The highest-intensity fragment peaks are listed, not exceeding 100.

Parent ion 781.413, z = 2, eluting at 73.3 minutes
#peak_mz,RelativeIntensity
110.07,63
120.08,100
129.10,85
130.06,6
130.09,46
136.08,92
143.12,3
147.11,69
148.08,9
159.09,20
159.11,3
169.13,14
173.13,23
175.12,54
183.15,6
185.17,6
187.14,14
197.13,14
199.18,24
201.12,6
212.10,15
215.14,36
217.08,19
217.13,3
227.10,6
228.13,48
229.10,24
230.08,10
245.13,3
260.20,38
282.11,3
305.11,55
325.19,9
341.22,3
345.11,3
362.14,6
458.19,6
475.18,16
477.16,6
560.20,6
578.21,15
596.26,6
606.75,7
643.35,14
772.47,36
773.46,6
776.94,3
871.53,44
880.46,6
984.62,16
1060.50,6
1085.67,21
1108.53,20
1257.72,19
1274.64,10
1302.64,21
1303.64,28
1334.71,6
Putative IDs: {"[Formyl]-FEGDTLVNRIELK": "highly likely"}
Mods: formylation on the N-terminus; Calculated mass: 1560.8148 Da; Source protein: Green fluorescent protein (GFP, P42212); Observed mass: 1560.811 Da; Stretches of unproven order: F1-E2, N8-R9, I10-E11
Peak annotations:
147.11 y1+
260.20 y2+
772.47 y6+
871.53 y7+
984.62 y8+
1085.67 y9+
1257.72 y11+
305.11 b2+
362.14 b3+
477.16 b4+
578.21 b5+
1060.50 b9+
1302.64 b11+
129.10 y1-H2O+
130.09 y1-NH3+
560.20 b5-H2O+
148.08 a1+
1274.64 a11+
187.14 int. TL-CO
197.13 int. TL-H2O
215.14 int. TL
217.08 int. DT
120.08 F immonium
1303.64 b11+ 13C

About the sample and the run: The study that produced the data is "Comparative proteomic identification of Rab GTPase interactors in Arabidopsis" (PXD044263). The sample analysed here came from Arabidopsis thaliana. Sample conditions: strain: Col-0; material: roots; treatment: naphthyl acetic acid; dose: 5 µM; time: 3 days after treatment (17 days growth); medium: 0.3x Murashige and Skoog, 1% sucrose, liquid; extract: anti-GFP co-immunoprecipitation of crosslinked microsomes. The digestion used trypsin. Tandem mass spectra were obtained on Q Exactive.